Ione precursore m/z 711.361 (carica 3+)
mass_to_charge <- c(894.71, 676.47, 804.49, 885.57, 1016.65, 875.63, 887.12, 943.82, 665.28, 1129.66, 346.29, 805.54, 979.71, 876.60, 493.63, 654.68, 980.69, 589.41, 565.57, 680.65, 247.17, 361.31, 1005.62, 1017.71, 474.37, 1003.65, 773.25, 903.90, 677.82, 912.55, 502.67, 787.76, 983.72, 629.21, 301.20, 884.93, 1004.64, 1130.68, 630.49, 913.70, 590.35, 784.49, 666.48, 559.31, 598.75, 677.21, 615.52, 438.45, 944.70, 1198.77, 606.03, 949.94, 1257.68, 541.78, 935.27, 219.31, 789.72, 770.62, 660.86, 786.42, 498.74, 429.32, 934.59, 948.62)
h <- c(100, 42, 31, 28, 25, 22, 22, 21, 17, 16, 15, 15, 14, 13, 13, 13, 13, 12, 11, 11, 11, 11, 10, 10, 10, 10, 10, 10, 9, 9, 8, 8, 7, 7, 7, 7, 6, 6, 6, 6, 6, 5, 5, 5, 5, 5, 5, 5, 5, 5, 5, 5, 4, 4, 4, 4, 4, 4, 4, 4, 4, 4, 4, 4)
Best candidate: VFVPTDDELLQAQSDLWR [99%]
PTMs: none | Monoisotopic mass: 2131.0586 Da | Intensity explained: 48% | Backbone bonds with an ion: 12 of 17
Ions assigned:
361.31  y2
474.37  y3
589.41  y4
676.47  y5
804.49  y6
875.63  y7
438.45  y7²⁺
1003.65  y8
615.52  y10²⁺
943.82  y16²⁺
247.17  b2
346.29  b3
1016.65  b9
1129.66  b10
565.57  b10²⁺
1257.68  b11
665.28  b12²⁺
979.71  b17²⁺
934.59  y16-H2O²⁺
219.31  a2
590.35  y4 iso1
805.54  y6 iso1
876.60  y7 iso1
1004.64  y8 iso1
1017.71  b9 iso1
1130.68  b10 iso1

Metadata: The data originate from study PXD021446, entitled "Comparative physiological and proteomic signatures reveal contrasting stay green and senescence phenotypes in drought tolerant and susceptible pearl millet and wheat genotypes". Species in the dataset: Triticum aestivum and [Pennisetum] glaucum subsp. monodii. Conditions of this sample: extract: total protein, SDS-PAGE pre-fractionated, in-gel tryptic digest. The proteins were cleaved with trypsin. Tandem mass spectra were obtained on LTQ Orbitrap Elite by means of CID fragmentation. Fragment tolerance: 0.5 m/z.